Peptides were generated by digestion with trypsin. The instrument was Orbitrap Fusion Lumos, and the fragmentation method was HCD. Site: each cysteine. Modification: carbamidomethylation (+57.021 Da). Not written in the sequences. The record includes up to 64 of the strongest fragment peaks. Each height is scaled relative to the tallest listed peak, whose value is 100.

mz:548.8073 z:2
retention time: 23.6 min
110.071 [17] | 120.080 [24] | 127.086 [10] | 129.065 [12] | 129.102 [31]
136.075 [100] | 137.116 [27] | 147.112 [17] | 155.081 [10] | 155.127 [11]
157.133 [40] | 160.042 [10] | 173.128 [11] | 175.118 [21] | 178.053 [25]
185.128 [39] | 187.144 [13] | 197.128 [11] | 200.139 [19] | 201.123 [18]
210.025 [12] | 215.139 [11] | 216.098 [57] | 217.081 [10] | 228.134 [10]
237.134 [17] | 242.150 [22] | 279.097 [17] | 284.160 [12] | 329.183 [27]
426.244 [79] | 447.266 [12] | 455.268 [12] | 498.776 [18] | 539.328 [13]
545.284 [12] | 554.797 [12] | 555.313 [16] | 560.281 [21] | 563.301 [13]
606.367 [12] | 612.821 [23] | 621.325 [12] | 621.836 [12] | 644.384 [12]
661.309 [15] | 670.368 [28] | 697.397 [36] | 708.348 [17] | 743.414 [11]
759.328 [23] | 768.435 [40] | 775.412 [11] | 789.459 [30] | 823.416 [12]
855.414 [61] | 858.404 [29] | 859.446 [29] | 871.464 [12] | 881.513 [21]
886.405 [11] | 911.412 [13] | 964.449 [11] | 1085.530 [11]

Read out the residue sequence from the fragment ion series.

In neutral form, the 2+ precursor at m/z 548.8073 has a mass of 1095.600 Da.

y-ion series, C-terminus onward, starting at 19.018 (water plus a proton):
y1 155.127: +136.109 = K(+8.01)
y 426.244: +271.117 = perhaps D + R (order unknown)
y 539.328: +113.084 = L/I
y 697.397: +158.069 = perhaps A + S, or G + T (order unknown)
y 881.513: +184.116 = perhaps A + L/I (order unknown)
From the final y ion to the whole peptide (MH+): 215.09 = perhaps N + T, or Q + S (order unknown)

b fragments, read from the N-terminus, starting with one proton (1.007):
b2 216.098: +215.091 = perhaps N + T, or Q + S (order unknown)
b3 329.183: +113.085 = L/I
b 768.435: +439.252 = a gap, not read here
Delta mass, final b ion to full peptide (MH+ minus water): 310.16 = a gap, not read here

From b 329.183, y 697.397 and the neutral mass: 71.03 = A
From b 768.435, y 426.244 and the neutral mass: 97.06 = P
From b 768.435, y 155.127 and the neutral mass: 174.05 = tentatively S + S

Result: [gap 215.091]LA[gap 158.069]LP[gap 174.05]K(+8.01), incomplete where a mass is shown. L is written for L/I.

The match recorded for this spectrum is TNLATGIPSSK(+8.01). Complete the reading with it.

The gap of 215.091 is TN, calculated 215.091.
The gap of 158.069 is TG, calculated 158.069.
The gap of 174.05 is SS, calculated 174.064.
The peptide's calculated mass is 1095.602 Da.

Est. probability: 99%
Annotation: 426.24 y4; 216.10 b2; 768.44 b8; 697.40 y7; 137.12 y1-H2O; 329.18 b3; 881.51 y9; 539.33 y5; 155.13 y1